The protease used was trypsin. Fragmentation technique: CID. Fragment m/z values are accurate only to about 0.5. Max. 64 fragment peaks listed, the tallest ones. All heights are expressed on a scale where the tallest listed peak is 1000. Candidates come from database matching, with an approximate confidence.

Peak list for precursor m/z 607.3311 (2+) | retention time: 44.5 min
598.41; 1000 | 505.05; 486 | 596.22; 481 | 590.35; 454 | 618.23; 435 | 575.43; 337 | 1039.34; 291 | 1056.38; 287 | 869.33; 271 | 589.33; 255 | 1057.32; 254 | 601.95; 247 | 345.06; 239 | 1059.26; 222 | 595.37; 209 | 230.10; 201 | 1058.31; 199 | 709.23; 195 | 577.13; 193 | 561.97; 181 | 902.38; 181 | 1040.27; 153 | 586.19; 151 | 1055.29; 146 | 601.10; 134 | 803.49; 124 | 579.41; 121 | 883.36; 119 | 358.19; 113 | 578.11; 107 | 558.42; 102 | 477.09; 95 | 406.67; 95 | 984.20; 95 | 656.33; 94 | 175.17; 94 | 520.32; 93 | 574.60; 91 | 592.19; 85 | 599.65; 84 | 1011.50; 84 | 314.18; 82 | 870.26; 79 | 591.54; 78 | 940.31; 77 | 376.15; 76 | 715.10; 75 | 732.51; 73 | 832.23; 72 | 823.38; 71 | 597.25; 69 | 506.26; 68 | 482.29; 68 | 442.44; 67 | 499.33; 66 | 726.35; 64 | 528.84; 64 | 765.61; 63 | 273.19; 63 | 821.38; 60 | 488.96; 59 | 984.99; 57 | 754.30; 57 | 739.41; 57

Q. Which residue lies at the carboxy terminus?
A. Arginine (R)

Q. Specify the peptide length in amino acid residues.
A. A total of 9 residues.

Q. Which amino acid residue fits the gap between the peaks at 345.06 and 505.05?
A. Delta = 159.99; match: cysteine (C) with carbamidomethylation (residue mass 160.03).

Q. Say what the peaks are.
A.
ion	m/z
b(1)	345.06
a(2)	477.09
y(5)-NH3	482.29
b(2)	505.05
a(3)	590.35
y(6)	596.22
y(6) M+1	597.25
p-H2O(2+)	598.41
b(3)	618.23
y(7)	709.23
b(4)	715.10
y(8)	869.33
y(8) M+1	870.26
b(6)	883.36
b(7)	940.31
b(8)	1039.34
b(8) M+1	1040.27

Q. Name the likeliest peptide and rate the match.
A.
1. [+229.1629]-DC[+57.0215]LPPAGVR (confidence 99%)

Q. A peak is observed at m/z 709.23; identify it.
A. The ion y(7) accounts for m/z 709.23: the last 7 residues (LPPAGVR), charge 1+.

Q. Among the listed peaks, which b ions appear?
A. b1, b2, b3, b4, b6, b7 and b8.

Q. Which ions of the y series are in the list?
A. y6, y7 and y8.